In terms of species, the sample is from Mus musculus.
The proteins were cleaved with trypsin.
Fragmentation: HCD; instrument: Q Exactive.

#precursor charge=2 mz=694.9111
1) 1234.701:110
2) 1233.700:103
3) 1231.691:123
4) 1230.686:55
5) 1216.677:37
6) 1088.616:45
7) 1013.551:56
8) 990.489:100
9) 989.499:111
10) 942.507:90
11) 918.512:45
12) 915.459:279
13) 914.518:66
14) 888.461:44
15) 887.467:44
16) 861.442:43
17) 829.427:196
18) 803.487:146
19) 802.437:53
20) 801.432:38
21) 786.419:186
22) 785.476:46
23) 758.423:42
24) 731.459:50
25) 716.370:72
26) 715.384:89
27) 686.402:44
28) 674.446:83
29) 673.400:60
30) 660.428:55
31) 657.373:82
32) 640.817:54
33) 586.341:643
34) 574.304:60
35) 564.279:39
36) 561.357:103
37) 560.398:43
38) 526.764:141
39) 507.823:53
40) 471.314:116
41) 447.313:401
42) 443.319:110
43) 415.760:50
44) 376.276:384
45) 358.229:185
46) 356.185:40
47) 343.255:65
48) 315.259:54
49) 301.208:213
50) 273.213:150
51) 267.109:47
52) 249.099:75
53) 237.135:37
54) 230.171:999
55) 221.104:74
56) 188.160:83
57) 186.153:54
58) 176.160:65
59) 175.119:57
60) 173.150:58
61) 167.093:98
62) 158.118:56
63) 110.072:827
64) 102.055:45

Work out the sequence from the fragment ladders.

Taking the precursor at m/z 694.9111 with its charge of 2+, we get a neutral mass of 1387.808 Da.

y ladder, starting at 19.018 for water plus a proton, read from the C-terminus:
y1 376.276: +357.258 = K(+229.16)
y2 447.313: +71.037 = A
y3 560.398: +113.085 = L/I
y4 674.446: +114.048 = N
y5 803.487: +129.041 = E
y6 918.512: +115.025 = D
y8 1088.616: +170.104 = a gap consistent with A + V, or G + L/I
Last y -> MH+ (whole peptide): 300.20 = A with the terminal +229.16

b series (read from the N-terminus; start 1.007, a proton):
b1 301.208: +300.201 = A with the terminal +229.16
b2 358.229: +57.021 = G
b3 471.314: +113.085 = L/I
b4 586.341: +115.027 = D
b5 715.384: +129.043 = E
b6 829.427: +114.043 = N
b7 942.507: +113.080 = L/I
b8 1013.551: +71.044 = A
Difference between MH+ less water and the last b ion: 357.25 = K(+229.16)

(+229.16)-AGLDENIAK(+229.16), calculated mass 1387.808 Da, is the peptide that was matched. Telling L from I takes more than these masses.

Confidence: confident
Ion assignments:
| m/z | ion |
|---|---|
| 376.276 | y1 |
| 447.313 | y2 |
| 560.398 | y3 |
| 674.446 | y4 |
| 803.487 | y5 |
| 918.512 | y6 |
| 1088.616 | y8 |
| 301.208 | b1 |
| 358.229 | b2 |
| 471.314 | b3 |
| 586.341 | b4 |
| 715.384 | b5 |
| 829.427 | b6 |
| 942.507 | b7 |
| 1013.551 | b8 |
| 785.476 | y5-H2O |
| 273.213 | a1 |
| 443.319 | a3 |
| 801.432 | a6 |
| 914.518 | a7 |
| 686.402 | precursor-NH3++ |
| 102.055 | E immonium |
| 230.171 | intact tag |